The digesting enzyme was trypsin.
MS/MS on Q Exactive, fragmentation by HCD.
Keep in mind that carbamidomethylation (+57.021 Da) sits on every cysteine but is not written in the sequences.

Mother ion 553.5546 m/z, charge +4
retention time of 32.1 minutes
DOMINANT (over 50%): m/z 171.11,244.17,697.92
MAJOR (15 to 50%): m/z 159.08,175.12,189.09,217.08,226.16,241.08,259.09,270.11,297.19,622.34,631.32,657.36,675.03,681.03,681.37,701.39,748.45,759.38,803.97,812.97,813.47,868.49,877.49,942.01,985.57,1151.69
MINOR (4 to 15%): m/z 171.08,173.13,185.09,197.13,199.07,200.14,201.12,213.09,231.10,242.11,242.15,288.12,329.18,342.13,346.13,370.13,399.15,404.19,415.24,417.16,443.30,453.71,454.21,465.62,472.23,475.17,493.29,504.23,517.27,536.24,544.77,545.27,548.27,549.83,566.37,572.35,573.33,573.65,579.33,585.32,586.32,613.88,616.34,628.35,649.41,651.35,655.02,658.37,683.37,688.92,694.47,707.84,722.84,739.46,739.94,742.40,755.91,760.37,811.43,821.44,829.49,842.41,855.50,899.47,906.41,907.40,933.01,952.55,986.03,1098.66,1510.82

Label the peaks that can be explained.
244.17 y2 +PK
443.30 y4 +AK
572.35 y5 +E
701.39 y6 +E
829.49 y7 +K
415.24 y7++
985.57 y9 +GV
493.29 y9++
1098.66 y10 +L
549.83 y10++
613.88 y11++ +K
697.92 y13++ +PA
465.62 y13+++
748.45 y14++ +T
812.97 y15++ +E
877.49 y16++ +E
585.32 y16+++
942.01 y17++ +E
628.35 y17+++
657.36 y18+++ +S
681.03 y19+++ +A
171.11 b2 +AV
242.15 b3 +A
329.18 b4 +S
1510.82 b15
755.91 b15++
226.16 y2-H2O
683.37 y6-H2O
688.92 y13-H2O++
739.94 y14-NH3++
803.97 y15-H2O++
868.49 y16-H2O++
933.01 y17-H2O++
548.27 b11-H2O++
811.43 b16-H2O++
159.08 internal AS
189.09 internal SE-CO
199.07 internal SE-H2O
200.14 internal AK
213.09 internal ET-H2O
217.08 internal SE
231.10 internal ET
241.08 internal EE-H2O
259.09 internal EE
270.11 internal ASE-H2O
288.12 internal ASE
297.19 internal PAK
346.13 internal SEE
417.16 internal ASEE
475.17 internal SEEE
566.37 internal PAKLGV
681.37 y19+++ iso1
813.47 y15++ iso1

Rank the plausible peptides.
AVASEEETPAKLGVKEEAKPK, confident

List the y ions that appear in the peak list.
y2, y4, y5, y6, y7, y9, y10, y11, y13, y14, y15, y16, y17, y18 and y19.

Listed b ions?
b2, b3, b4 and b15.